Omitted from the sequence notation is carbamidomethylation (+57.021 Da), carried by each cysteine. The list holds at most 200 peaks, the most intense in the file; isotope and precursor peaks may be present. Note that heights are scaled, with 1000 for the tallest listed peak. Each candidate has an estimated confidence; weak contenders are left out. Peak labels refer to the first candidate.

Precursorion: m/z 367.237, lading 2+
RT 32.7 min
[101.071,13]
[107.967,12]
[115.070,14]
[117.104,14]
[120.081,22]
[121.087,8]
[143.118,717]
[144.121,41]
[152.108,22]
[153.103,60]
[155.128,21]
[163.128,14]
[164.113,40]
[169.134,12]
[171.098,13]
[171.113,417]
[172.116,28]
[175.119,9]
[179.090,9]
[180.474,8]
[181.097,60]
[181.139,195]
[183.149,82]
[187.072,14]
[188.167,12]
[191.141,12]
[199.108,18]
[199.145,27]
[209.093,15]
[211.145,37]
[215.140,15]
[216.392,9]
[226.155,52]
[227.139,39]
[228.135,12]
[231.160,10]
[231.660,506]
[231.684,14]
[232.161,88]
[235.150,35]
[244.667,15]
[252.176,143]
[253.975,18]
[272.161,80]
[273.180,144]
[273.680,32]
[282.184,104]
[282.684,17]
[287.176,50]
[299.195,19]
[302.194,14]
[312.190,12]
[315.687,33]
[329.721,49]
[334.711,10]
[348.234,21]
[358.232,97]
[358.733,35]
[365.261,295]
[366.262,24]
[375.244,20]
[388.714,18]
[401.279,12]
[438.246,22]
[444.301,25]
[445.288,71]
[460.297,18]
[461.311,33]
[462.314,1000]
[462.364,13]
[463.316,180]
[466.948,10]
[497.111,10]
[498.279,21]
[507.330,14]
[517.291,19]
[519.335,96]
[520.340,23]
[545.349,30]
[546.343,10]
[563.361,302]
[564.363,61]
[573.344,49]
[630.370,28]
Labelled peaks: 181.139 = y1 | 252.176 = y2 | 365.261 = y3 | 462.314 = y4 | 231.660 = y4 2+ | 563.361 = y5 | 282.184 = y5 2+ | 171.113 = b2 | 272.161 = b3 | 163.128 = y1-H2O | 164.113 = y1-NH3 | 235.150 = y2-NH3 | 348.234 = y3-NH3 | 444.301 = y4-H2O | 445.288 = y4-NH3 | 545.349 = y5-H2O | 273.180 = y5-H2O 2+ | 329.721 = y6-H2O 2+ | 153.103 = b2-H2O | 143.118 = a2 | 358.232 = p-H2O 2+ | 181.097 = internal TP-H2O | 183.149 = internal PL-CO | 199.108 = internal TP | 211.145 = internal PL | 215.140 = internal LT | 312.190 = internal LTP | 144.121 = a2 M+1 | 172.116 = b2 M+1 | 232.161 = y4 2+ M+1 | 273.680 = y5-H2O 2+ M+1 | 282.684 = y5 2+ M+1 | 358.733 = p-H2O 2+ M+1 | 366.262 = y3 M+1 | 463.316 = y4 M+1 | 564.363 = y5 M+1
Plausible peptides:
  GLTPLAR[Label:13C(6)] 0.99
Formula: C26[13C]6H58N10O9
Protein's organism: Homo sapiens
Order taken from the database: G1-L2

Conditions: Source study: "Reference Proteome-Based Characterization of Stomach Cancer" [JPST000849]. The sample comes from Homo sapiens. Experimental condition: strain: MKN-45; material: cells; health: stomach cancer; fraction: fraction 7. The proteins had been digested by trypsin. Recorded with HCD fragmentation (instrument: Q Exactive).